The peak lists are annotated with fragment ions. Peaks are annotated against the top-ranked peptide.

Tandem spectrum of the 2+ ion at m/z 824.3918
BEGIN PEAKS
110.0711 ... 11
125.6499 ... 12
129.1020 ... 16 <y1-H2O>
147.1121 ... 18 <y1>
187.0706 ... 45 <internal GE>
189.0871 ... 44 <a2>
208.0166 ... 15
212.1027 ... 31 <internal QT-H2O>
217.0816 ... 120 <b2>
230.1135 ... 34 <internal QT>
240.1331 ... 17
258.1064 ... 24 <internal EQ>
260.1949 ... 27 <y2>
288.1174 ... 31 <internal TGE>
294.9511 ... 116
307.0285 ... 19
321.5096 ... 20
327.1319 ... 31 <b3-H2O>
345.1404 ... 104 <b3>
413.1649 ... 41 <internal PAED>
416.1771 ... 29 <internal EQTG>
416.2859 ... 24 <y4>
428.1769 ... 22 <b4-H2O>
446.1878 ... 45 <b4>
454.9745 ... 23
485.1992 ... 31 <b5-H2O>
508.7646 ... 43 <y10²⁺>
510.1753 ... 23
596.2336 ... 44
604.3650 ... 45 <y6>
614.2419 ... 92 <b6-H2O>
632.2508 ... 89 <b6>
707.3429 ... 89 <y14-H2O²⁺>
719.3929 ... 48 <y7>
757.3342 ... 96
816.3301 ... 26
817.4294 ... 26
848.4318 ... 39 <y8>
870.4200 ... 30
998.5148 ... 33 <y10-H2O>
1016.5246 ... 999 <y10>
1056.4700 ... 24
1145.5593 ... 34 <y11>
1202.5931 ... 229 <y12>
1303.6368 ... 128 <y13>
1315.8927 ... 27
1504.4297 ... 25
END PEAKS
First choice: SEQTGEPAEDTSGVIK [firm]
Modified residues: none | Elemental formula: C67H110N18O30 | Precursor mass error: +3.3 ppm | Share of listed intensity explained: 82% | Protein: tRNA-dihydrouridine(20) synthase [NAD(P)+]-like (DUS2, Q9NX74) | Protein positions: 339-354 | Species: Homo sapiens | Precursor neutral mass: 1646.769 Da | Order taken from the database: S1-E2, P7-A8, T11-S12, G13-V14

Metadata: The sample is from Homo sapiens. Fragmentation: HCD.